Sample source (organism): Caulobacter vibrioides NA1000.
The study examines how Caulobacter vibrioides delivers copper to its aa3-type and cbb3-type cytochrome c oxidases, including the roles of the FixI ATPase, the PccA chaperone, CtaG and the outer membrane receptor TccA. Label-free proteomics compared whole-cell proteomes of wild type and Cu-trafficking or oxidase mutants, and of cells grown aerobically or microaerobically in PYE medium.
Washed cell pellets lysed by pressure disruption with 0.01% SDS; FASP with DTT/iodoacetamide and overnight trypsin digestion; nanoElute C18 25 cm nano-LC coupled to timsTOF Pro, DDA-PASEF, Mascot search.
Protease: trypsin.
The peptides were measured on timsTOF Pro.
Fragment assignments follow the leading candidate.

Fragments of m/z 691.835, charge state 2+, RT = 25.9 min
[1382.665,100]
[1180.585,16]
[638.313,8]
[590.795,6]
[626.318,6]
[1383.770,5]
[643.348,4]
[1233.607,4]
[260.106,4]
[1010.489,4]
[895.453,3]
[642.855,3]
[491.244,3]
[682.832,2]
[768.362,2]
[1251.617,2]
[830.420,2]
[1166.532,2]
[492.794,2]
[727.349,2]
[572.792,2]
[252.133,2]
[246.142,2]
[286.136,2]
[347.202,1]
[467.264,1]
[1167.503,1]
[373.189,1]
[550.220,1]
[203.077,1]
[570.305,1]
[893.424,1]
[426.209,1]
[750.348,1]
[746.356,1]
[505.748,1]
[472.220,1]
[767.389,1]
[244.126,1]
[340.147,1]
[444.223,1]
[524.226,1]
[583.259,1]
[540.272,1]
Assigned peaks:
- b3+, 260.106
- b4+, 373.189
- y5+, 491.244
- y9++, 505.748
- b11++, 583.259
- y11++, 590.795
- y12++, 626.318
- y6+, 638.313
- p-H2O++, 682.832
- b7-H2O+, 727.349
- y8+, 895.453
- y9+, 1010.489
- y11+, 1180.585
- y12-H2O+, 1233.607
- y12+, 1251.617
- p+, 1382.665
Assignment: MAGLDKEFSGEAK (0.99)
Modifications: none; Chemical formula: C59H95N15O21S; Calculated monoisotopic mass: 1381.6548 Da; Bond coverage: 8 of 12; Precursor neutral mass: 1381.655 Da